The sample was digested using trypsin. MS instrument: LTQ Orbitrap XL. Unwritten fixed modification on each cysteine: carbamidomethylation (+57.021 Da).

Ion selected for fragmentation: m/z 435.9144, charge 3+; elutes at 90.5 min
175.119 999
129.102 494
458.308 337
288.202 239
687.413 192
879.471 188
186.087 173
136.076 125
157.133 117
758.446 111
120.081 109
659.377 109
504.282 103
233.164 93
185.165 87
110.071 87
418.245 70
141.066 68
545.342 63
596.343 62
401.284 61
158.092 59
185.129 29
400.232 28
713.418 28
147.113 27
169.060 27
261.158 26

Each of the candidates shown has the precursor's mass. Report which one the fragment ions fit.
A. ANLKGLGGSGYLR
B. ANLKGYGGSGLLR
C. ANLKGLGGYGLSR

Answer: B

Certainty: secure
Labelled peaks: 136.076: imm Y; 158.092: a2; 169.060: b2-NH3; 175.119: y1; 186.087: b2; 288.202: y2; 401.284: y3; 458.308: y4; 504.282: y10++; 545.342: y5; 659.377: y7; 879.471: y9